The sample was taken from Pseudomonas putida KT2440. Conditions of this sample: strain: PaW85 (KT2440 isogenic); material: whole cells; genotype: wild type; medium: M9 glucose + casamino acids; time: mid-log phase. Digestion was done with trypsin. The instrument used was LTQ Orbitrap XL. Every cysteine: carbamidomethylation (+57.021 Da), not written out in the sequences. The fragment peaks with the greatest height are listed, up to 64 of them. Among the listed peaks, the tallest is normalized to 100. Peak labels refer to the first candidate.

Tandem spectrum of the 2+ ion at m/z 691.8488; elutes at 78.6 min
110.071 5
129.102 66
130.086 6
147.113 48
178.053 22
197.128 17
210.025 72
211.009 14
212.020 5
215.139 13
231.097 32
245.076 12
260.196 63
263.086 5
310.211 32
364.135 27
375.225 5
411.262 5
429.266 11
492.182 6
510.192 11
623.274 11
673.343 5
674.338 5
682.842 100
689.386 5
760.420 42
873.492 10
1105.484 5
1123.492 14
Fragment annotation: 110.071 imm H, 129.102 y1-H2O, 130.086 y1-NH3, 147.113 y1, 260.196 y2, 375.225 y3, 492.182 b4-H2O, 510.192 b4, 623.274 b5, 682.842 precursor-H2O++, 689.386 y6, 760.420 y7, 873.492 y8, 1105.484 b10-H2O, 1123.492 b10
Best match: EQDHLASVQDLK
Confidence: good, 95%
Modifications: none; Theoretical neutral mass: 1381.6838 Da; Share of listed intensity explained: 59%; Protein: Putative aliphatic sulfonates-binding protein (PP_3528, Q88H37); Position in protein: 130-141; Protein's organism: Pseudomonas putida